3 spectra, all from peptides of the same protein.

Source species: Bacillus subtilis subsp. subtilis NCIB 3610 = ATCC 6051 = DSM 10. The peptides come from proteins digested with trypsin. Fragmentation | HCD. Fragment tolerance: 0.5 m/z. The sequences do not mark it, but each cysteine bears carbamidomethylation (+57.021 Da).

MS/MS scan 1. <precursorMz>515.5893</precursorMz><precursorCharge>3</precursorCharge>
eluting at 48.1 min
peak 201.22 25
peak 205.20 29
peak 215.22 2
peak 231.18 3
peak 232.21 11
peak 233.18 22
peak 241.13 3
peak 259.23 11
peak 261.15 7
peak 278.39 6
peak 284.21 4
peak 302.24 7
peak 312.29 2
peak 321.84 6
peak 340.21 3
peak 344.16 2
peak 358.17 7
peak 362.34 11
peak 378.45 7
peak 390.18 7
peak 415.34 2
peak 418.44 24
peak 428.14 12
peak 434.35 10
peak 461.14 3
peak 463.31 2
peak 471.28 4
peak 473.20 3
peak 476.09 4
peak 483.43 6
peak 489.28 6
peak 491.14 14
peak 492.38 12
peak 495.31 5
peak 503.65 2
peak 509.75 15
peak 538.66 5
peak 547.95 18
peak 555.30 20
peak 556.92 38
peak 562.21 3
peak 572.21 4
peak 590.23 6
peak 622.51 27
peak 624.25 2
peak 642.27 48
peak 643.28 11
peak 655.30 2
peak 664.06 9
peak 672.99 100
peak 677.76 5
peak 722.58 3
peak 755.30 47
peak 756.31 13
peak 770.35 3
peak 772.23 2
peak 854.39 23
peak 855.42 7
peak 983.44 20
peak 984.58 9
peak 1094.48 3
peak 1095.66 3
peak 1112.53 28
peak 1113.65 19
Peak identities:
m/z 201.22: b2
m/z 232.21: y2
m/z 284.21: b3-H2O
m/z 302.24: b3
m/z 378.45: y6^2
m/z 418.44: y3
m/z 428.14: y7^2
m/z 509.75: parent-H2O^3
m/z 547.95: y9-H2O^2
m/z 555.30: y4
m/z 556.92: y9^2
m/z 562.21: b5
m/z 622.51: y10^2
m/z 624.25: y5-H2O
m/z 642.27: y5
m/z 643.28: y5 iso1
m/z 672.99: y11^2
m/z 722.58: y12^2
m/z 755.30: y6
m/z 756.31: y6 iso1
m/z 854.39: y7
m/z 855.42: y7 iso1
m/z 983.44: y8
m/z 984.58: y8 iso1
m/z 1112.53: y9
m/z 1113.65: y9 iso1
Candidate: TVTMEEVLSHWGR
P(correct): 99%

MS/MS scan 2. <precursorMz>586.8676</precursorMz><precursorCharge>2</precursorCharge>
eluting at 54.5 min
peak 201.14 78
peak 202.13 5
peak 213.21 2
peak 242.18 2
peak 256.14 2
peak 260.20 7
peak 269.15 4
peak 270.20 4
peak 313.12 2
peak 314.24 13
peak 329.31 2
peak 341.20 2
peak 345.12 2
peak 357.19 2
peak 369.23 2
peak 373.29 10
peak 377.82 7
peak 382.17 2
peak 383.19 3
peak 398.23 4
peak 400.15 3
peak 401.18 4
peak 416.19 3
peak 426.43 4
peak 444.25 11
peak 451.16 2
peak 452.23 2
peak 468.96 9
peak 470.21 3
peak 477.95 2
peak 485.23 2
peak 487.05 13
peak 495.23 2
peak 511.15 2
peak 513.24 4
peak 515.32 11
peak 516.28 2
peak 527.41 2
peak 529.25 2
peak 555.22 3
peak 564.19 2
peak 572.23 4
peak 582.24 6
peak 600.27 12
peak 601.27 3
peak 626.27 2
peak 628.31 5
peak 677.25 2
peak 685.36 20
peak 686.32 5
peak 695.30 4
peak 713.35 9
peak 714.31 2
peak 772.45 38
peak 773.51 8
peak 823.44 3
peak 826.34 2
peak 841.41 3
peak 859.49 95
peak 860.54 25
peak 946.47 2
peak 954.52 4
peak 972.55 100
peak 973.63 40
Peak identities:
m/z 201.14: b2
m/z 242.18: y2-H2O
m/z 260.20: y2
m/z 314.24: b3
m/z 373.29: y3
m/z 383.19: b4-H2O
m/z 401.18: b4
m/z 444.25: y4
m/z 470.21: b5-H2O
m/z 487.05: y10^2
m/z 515.32: y5
m/z 516.28: y5 iso1
m/z 628.31: y6
m/z 685.36: y7
m/z 686.32: y7 iso1
m/z 772.45: y8
m/z 773.51: y8 iso1
m/z 841.41: y9-H2O
m/z 859.49: y9
m/z 860.54: y9 iso1
m/z 954.52: y10-H2O
m/z 972.55: y10
m/z 973.63: y10 iso1
Candidate: TVISSGLAALLK
P(correct): 99%

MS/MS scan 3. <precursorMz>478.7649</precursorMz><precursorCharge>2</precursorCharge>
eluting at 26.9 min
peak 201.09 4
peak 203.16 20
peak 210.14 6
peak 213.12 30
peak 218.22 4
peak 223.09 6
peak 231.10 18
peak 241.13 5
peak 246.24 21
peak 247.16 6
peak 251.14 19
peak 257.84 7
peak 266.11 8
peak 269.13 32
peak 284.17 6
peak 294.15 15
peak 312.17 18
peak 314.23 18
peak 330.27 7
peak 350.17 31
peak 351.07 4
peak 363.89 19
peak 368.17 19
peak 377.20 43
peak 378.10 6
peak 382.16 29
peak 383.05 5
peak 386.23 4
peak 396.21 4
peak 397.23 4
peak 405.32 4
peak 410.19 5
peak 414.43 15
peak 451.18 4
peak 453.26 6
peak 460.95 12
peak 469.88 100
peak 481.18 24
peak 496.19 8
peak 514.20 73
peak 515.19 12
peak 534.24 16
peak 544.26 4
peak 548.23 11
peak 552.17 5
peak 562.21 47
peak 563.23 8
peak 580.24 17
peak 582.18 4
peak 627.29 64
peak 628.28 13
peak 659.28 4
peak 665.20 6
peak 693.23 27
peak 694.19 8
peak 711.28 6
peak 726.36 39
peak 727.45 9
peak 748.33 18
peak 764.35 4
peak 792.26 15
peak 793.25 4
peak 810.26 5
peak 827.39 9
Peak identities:
m/z 203.16: a2
m/z 213.12: b2-H2O
m/z 231.10: b2
m/z 246.24: y2
m/z 312.17: b3-H2O
m/z 314.23: y5^2
m/z 363.89: y6^2
m/z 377.20: y3
m/z 378.10: y3 iso1
m/z 414.43: y7^2
m/z 469.88: parent-H2O^2
m/z 496.19: y4-H2O
m/z 514.20: y4
m/z 515.19: y4 iso1
m/z 562.21: b5-H2O
m/z 563.23: b5-H2O iso1
m/z 580.24: b5
m/z 627.29: y5
m/z 628.28: y5 iso1
m/z 693.23: b6-H2O
m/z 694.19: b6-H2O iso1
m/z 711.28: b6
m/z 726.36: y6
m/z 727.45: y6 iso1
m/z 792.26: b7-H2O
m/z 793.25: b7-H2O iso1
m/z 827.39: y7
Candidate: ETVLHMVK
P(correct): 99%

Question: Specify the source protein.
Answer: ATP-dependent dethiobiotin synthetase BioD (bioD, P53558).

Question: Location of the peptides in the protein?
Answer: TVISSGLAALLK (16-27), TVTMEEVLSHWGR (89-101), ETVLHMVK (210-217).

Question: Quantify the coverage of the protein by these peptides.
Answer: 33 of its 231 residues (14%).